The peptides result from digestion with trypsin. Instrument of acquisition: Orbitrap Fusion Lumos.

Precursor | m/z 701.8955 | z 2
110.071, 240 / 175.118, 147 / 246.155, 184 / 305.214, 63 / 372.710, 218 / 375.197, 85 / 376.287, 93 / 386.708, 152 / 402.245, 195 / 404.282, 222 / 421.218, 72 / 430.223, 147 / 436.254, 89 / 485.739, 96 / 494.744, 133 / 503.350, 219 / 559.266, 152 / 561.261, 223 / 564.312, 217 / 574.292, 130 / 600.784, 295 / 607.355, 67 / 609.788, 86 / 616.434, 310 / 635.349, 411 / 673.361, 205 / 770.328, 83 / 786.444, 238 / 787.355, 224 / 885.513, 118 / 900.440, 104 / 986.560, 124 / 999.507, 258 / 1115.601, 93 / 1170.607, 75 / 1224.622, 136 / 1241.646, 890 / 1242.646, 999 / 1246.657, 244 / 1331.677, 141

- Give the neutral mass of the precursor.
  It comes to 1401.776 Da, via (m/z − 1.00728) × 2.

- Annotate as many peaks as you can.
  175.12 y1 +R
246.16 y2 +A
375.20 y3 +E
561.26 y5 +GE
787.36 y7 +PE
900.44 y8 +L
999.51 y9 +V
404.28 b1 +(tmtpro)-V
503.35 b2 +V
616.43 b3 +L
770.33 y7-NH3
376.29 a1
305.21 cleaved tag

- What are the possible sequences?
  1. (tmtpro)-VVLPEGEEAR [high, 99%]
Probable co-eluting peptide: (tmtpro)-MQAHSEETVIVGDNLR, 3+, precursor 701.70. Ions: y3 402.25, b2 564.31, y5 574.29, b3 635.35, y6 673.36, y7 786.44, y8 885.51, y9 986.56, y10 1115.60, y12 1331.68